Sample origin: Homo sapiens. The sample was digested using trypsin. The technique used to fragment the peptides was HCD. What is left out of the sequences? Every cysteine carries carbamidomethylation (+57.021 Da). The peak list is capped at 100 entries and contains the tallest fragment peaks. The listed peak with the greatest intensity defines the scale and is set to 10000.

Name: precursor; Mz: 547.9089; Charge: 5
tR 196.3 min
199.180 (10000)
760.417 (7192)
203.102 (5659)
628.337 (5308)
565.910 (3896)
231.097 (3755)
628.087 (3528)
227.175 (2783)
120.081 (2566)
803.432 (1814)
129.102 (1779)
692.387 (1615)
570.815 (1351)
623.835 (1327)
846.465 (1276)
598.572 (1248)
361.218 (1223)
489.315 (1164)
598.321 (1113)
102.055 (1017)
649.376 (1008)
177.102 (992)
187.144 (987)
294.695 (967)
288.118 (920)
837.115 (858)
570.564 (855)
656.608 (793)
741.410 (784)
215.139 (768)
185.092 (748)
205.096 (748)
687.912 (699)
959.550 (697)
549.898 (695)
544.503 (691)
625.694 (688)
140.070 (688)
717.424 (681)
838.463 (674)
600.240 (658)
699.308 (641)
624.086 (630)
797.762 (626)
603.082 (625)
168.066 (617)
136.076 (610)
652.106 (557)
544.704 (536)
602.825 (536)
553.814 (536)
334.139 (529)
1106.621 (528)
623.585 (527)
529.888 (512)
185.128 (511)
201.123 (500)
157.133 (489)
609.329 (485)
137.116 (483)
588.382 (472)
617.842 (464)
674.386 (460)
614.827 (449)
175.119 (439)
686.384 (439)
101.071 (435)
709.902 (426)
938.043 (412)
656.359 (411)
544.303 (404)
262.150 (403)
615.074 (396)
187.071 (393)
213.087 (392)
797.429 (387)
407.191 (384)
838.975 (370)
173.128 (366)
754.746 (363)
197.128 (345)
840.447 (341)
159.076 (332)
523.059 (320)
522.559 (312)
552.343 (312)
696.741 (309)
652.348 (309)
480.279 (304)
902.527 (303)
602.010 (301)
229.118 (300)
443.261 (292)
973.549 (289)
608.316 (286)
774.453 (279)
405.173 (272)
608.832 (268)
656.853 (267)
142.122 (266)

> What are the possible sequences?
IITEGFEAAKEKALQFLEEVKVSR (confidence 99%)

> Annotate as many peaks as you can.
Q immonium (101.07), E immonium (102.06), F immonium (120.08), int AL-CO (157.13), int EG-CO (159.08), y1 (175.12), int GF-CO (177.10), int AL (185.13), int EG (187.07), int IT-CO (187.14), int IT-H2O (197.13), a2 (199.18), int EV-CO (201.12), int TE-CO (203.10), int GF (205.10), int TE-H2O (213.09), int IT (215.14), b2 (227.18), int EV (229.12), int TE (231.10), y2 (262.15), int TEG (288.12), y5^2 (294.70), int EGF (334.14), y3 (361.22), int GFEA (405.17), y8^2 (480.28), y4 (489.32), p-H2O^5 (544.30), p-NH3^5 (544.50), p-NH3^5+i (544.70), y9^2 (553.81), y5 (588.38), y15^3 (602.01), y10-H2O^2 (608.83), y10-NH3^2 (609.33), y10^2 (617.84), y16^3 (625.69), y17^3 (649.38), y11^2 (674.39), y18^3 (692.39), y12^2 (709.90), y6 (717.42), y19^3 (741.41), y20^3 (760.42), y21^3 (803.43), y22^3 (837.12), y7 (846.47), y15^2 (902.53), y16^2 (938.04), y8 (959.55), y17^2 (973.55), y9 (1106.62)

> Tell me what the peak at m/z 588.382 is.
Assignment for m/z 588.382: y5, i.e. the last 5 residues (VKVSR), charge 1+.